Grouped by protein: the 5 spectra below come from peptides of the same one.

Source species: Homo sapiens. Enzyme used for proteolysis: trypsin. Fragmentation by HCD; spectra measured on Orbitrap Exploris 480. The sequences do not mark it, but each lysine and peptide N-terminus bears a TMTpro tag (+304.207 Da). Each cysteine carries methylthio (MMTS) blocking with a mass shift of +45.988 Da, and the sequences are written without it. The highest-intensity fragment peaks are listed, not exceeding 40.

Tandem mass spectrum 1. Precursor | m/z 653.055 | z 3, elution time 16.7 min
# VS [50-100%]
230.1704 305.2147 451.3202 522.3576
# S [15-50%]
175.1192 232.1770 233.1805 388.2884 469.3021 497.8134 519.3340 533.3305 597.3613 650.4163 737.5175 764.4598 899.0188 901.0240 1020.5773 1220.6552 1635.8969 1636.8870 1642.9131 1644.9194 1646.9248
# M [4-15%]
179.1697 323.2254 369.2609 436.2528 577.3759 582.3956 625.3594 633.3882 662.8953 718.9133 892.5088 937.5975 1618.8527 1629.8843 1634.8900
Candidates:
- KAEGAQNQAK - 0.99
Annotated peaks: {"tag ion": 305.2147, "b1(2+)": 369.2609, "y1": 451.3202, "b3(2+)": 469.3021, "b4(2+)": 497.8134, "y2": 522.3576, "b5(2+)": 533.3305, "b6(2+)": 597.3613, "y3-17": 633.3882, "y3": 650.4163, "b1": 737.5175, "y4": 764.4598, "b3": 937.5975, "y7": 1020.5773, "y9": 1220.6552}

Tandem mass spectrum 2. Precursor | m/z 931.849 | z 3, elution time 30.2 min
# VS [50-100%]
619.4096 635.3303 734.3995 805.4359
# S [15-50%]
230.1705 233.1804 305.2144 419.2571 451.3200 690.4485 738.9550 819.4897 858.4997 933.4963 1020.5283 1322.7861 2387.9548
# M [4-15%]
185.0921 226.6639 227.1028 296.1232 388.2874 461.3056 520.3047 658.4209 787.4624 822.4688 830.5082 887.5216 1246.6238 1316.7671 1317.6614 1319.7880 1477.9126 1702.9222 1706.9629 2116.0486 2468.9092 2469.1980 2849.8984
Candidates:
- NTDVAQSPEAPKQEAPAK - 0.99
Annotated peaks: {"int. SP": 185.0921, "int. PE": 227.1028, "tag ion": 305.2144, "b1": 419.2571, "y1": 451.3200, "b2": 520.3047, "y3": 619.4096, "b3": 635.3303, "int. PKQ": 658.4209, "y4": 690.4485, "b4": 734.3995, "y8(2+)": 738.9550, "int. PKQE": 787.4624, "b5": 805.4359, "y5": 819.4897, "int. PKQEA": 858.4997, "y11(2+)": 887.5216, "b6": 933.4963, "b7": 1020.5283, "b9": 1246.6238, "b10": 1317.6614}

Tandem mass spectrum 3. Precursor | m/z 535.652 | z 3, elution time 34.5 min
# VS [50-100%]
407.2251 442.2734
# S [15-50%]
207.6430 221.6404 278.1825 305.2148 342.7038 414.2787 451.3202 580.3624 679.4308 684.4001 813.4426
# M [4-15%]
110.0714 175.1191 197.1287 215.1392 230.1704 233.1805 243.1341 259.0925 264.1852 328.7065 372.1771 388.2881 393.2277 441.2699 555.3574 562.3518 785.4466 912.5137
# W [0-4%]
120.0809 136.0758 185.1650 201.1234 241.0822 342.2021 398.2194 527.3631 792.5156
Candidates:
- HLEEIVEK - 0.99
Annotated peaks: {"imm. H": 110.0714, "int. LE-28": 215.1392, "b1(2+)": 221.6404, "int. EE-18": 241.0822, "int. LE": 243.1341, "int. EE": 259.0925, "b2(2+)": 278.1825, "tag ion": 305.2148, "int. EIV": 342.2021, "b3(2+)": 342.7038, "int. LEE": 372.1771, "b4-18(2+)": 398.2194, "b4(2+)": 407.2251, "a1": 414.2787, "b1": 442.2734, "y1": 451.3202, "a2": 527.3631, "b2": 555.3574, "y2-18": 562.3518, "y2": 580.3624, "y3": 679.4308, "b3": 684.4001, "a4": 785.4466, "y4": 792.5156, "b4": 813.4426}

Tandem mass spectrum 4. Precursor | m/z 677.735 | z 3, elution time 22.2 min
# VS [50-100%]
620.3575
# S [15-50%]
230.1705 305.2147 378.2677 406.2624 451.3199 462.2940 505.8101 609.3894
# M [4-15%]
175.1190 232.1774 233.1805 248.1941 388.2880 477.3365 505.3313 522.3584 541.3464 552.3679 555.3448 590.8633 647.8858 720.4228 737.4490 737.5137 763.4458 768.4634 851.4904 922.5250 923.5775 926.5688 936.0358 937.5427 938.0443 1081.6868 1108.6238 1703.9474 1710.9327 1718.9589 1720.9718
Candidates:
- KADSVANQGTK - 0.99
Annotated peaks: {"tag ion": 305.2147, "y1": 451.3199, "b3(2+)": 462.2940, "b4(2+)": 505.8101, "y2": 552.3679, "b5(2+)": 555.3448, "b6(2+)": 590.8633, "y3": 609.3894, "b7(2+)": 647.8858, "y4-17": 720.4228, "y4": 737.4490, "b1": 737.5137, "y5": 851.4904, "y6": 922.5250, "b3": 923.5775, "y8": 1108.6238}

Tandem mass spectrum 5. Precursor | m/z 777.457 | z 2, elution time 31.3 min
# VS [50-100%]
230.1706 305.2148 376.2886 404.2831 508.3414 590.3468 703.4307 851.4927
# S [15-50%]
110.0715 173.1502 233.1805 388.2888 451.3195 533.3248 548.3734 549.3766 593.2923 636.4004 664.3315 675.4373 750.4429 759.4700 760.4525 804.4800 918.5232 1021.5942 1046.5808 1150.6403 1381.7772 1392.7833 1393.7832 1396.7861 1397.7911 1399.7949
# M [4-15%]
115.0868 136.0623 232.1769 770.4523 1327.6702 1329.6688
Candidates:
- VEGITNQGK - 0.99
Annotated peaks: {"tag ion": 305.2148, "a1": 376.2886, "b1": 404.2831, "y1": 451.3195, "y2": 508.3414, "b2": 533.3248, "b3": 590.3468, "y3": 636.4004, "a4": 675.4373, "b4": 703.4307, "y4": 750.4429, "b5": 804.4800, "y5": 851.4927, "b6": 918.5232, "y7": 1021.5942, "b7": 1046.5808, "y8": 1150.6403}

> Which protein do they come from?
Ribosome-binding protein 1 (RRBP1, Q9P2E9).

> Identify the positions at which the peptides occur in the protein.
KAEGAQNQAK (291-300), KADSVANQGTK (549-559), VEGITNQGK (560-568), NTDVAQSPEAPKQEAPAK (609-626), HLEEIVEK (1176-1183).

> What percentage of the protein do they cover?
They cover 56 of 1410 residues (4%).